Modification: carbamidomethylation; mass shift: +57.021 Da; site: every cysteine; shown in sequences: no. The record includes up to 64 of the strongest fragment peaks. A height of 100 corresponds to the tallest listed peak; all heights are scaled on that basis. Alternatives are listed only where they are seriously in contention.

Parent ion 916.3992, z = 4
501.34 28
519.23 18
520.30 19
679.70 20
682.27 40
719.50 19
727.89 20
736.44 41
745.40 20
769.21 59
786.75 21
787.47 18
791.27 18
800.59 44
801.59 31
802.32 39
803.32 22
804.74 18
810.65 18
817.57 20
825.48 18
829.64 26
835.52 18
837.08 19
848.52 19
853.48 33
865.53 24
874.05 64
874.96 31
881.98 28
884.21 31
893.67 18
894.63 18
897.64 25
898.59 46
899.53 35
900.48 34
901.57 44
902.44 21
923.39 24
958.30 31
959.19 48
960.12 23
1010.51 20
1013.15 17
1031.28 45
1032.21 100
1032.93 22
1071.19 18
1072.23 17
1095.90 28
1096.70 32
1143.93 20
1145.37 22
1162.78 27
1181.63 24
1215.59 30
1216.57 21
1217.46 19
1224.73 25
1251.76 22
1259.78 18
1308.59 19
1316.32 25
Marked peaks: y4 519.23 | y5 682.27 | y6 769.21 | y8 1031.28 | y10 1215.59 | y15++ 901.57 | y16++ 958.30 | y17++ 1032.21 | y18++ 1095.90 | b8 923.39 | b9 1010.51 | b13++ 679.70 | b14++ 736.44 | b15++ 800.59 | b16++ 874.05 | b23++ 1259.78 | b24++ 1316.32
Peptide: HDTSDYGFSYGAGLQFNPM(+15.99)ENVALDFSYEQSR via the M+1 peak
Match confidence: more likely than not, 80%
Other contenders: none found
Measured neutral mass: 3661.568 Da (M+1 peak)

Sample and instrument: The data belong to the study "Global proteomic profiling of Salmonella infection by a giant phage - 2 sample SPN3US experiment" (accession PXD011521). Proteolytic enzyme: trypsin. Run on LTQ Orbitrap Velos. Fragment tolerance: 0.5 m/z.